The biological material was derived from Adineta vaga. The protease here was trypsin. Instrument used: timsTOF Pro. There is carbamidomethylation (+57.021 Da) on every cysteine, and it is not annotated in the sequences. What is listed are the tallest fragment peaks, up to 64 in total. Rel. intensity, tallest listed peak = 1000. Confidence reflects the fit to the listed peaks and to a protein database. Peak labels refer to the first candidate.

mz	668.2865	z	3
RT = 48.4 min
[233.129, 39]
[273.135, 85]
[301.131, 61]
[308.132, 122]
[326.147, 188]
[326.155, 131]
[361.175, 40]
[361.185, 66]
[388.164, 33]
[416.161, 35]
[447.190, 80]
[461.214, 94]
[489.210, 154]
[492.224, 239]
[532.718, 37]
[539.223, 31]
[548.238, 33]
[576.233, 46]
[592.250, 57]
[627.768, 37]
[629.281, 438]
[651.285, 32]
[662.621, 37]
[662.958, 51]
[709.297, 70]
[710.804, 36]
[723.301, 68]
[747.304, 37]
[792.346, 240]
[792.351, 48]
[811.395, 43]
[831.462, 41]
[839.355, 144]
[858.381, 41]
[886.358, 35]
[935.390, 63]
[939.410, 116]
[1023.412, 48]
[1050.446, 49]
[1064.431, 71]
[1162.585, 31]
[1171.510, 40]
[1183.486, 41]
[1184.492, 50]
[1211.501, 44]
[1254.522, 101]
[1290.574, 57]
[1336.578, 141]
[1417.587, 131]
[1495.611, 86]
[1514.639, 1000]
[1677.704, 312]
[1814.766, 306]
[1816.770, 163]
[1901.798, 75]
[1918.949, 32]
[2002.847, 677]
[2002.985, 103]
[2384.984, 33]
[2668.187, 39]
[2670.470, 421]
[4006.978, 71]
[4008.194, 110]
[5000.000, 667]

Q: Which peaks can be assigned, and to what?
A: 273.135 is HY-CO internal; 301.131 is HY internal; 308.132 is b3-H2O; 326.147 is b3; 361.185 is y3; 388.164 is y6-NH3++; 447.190 is PYAD internal; 461.214 is a4; 489.210 is b4; 492.224 is y4; 532.718 is b9++; 576.233 is PYADE internal; 592.250 is y9++; 627.768 is y10++; 629.281 is y5; 709.297 is y11++; 723.301 is PYADEF internal; 747.304 is b12-H2O++; 792.346 is y6; 839.355 is y13++; 935.390 is b8; 939.410 is y7; 1050.446 is y8-H2O; 1064.431 is b9; 1183.486 is y9; 1184.492 is y9 isotope; 1211.501 is b10; 1254.522 is y10; 1417.587 is y11; 1514.639 is y12; 1677.704 is y13; 1814.766 is y14; 1901.798 is y15; 2002.847 is p

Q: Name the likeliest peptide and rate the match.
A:
* TSHYPYADEFYHMADR (0.99)